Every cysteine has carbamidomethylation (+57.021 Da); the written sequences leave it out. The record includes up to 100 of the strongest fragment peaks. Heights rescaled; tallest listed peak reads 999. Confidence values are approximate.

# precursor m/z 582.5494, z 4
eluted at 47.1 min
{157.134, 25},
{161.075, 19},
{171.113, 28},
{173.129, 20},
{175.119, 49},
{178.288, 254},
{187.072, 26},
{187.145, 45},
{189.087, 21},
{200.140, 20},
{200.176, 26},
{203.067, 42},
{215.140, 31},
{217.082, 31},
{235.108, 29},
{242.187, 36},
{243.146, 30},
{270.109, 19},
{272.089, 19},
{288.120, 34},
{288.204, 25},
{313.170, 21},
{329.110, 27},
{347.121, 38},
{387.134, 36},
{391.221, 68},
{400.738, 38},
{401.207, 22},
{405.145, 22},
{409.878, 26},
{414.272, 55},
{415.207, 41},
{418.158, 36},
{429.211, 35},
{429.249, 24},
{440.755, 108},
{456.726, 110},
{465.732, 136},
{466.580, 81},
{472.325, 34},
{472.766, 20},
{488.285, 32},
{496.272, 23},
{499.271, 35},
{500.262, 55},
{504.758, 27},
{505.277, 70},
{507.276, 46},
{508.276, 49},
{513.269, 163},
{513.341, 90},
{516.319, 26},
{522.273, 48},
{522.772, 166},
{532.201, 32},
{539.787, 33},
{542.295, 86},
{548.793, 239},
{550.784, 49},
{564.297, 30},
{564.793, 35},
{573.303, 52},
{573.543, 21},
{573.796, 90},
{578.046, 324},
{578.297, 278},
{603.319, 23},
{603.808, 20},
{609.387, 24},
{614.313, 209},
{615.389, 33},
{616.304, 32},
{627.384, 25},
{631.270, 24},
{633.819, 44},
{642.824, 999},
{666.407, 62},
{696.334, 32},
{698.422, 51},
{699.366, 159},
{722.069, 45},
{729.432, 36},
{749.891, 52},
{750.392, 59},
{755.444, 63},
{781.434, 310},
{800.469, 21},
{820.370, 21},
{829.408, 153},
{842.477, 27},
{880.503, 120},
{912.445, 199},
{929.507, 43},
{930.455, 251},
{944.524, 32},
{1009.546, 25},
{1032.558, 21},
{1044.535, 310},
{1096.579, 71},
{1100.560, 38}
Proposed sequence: NKADITGETLGMSEVN(+0.98)GHALIR
Conf.: confident
Mods: deamidation on N16
Monoisotopic mass: 2326.1587 Da
Error: +4.2 ppm
Explained intensity: 69%
Bond coverage: 16 of 21
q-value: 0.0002
Protein match: tRNA modification GTPase MnmE (mnmE, Q8XB41)
Taxon: Escherichia coli
Observed mass: 2326.168 Da
Order not fixed by the main ion series: N1-K2, A3-D4, T6-E8, A19-L20
Explained peaks: 171.11: int LG | 175.12: y1 | 187.07: int AD | 187.15: int IT-CO | 189.09: int SE-CO | 200.14: int KA | 215.14: int IT | 217.08: int SE | 243.15: b2 | 270.11: int TGE-H2O | 288.12: int TGE | 288.20: y2 | 313.17: b6-H2O++ | 391.22: y7++ | 401.21: int ADIT | 405.15: int GMSE | 409.88: y11+++ | 415.21: b8++ | 429.21: b4 | 440.76: y8++ | 456.73: b9-H2O++ | 465.73: b9++ | 466.58: y13+++ | 472.33: y4 | 496.27: y9-H2O++ | 500.26: y14+++ | 505.28: y9++ | 513.27: b10-H2O++ | 522.27: b10++ | 539.79: y10-H2O++ | 542.30: b5 | 548.79: y10++ | 550.78: b11++ | 578.05: p-H2O++++ | 578.30: p-NH3++++ | 609.39: y5 | 614.31: y11++ | 616.30: b12++ | 633.82: y12-H2O++ | 642.82: y12++ | 666.41: y6 | 699.37: y13++ | 749.89: y14++ | 750.39: y14++ 13C | 781.43: y7 | 829.41: b8 | 880.50: y8 | 912.45: b9-H2O | 930.46: b9 | 1009.55: y9 | 1096.58: y10 | 1100.56: b11

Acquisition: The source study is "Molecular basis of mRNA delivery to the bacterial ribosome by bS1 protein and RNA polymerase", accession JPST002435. Taxon: Escherichia coli. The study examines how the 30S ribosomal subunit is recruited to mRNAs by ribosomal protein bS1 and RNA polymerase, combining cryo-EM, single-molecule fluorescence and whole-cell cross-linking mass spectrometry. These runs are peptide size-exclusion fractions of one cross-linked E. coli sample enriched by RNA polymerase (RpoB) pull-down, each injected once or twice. Experimental condition: fraction: peptide SEC fraction 8. The digesting enzyme was trypsin. Mass spectrometer Orbitrap Fusion Lumos, fragmentation HCD.